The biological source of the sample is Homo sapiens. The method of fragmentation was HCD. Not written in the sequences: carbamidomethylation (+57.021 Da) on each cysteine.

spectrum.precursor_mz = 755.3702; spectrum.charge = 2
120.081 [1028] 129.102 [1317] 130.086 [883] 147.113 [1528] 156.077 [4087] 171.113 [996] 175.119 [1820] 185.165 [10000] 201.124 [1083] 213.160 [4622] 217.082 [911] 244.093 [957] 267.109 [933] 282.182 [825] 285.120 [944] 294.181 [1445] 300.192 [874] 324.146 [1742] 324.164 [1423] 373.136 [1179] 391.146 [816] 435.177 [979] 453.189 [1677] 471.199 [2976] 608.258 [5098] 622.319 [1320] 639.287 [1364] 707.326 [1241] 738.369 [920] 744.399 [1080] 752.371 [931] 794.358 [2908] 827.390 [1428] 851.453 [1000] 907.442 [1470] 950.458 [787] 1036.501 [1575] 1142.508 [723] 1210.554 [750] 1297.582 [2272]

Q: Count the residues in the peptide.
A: 13 residues long.

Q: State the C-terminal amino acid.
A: The residue is histidine (H).

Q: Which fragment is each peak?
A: 156.077 [y1]; 185.165 [a2]; 201.124 [internal LS]; 213.160 [b2]; 217.082 [internal SE]; 267.109 [y2-H2O]; 282.182 [b3-H2O]; 285.120 [y2]; 300.192 [b3]; 324.146 [internal HW]; 391.146 [internal SSSE]; 453.189 [y3-H2O]; 471.199 [y3]; 608.258 [y4]; 707.326 [y5]; 794.358 [y6]; 907.442 [y7]; 1210.554 [y10]; 1297.582 [y11]

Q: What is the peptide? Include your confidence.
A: VLSSSEISVHWEH
Probability: 0.99

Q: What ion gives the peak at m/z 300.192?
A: You are looking at b3 at m/z 300.192, which corresponds to the first 3 residues (VLS), charge 1+.

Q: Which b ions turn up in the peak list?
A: b2 and b3.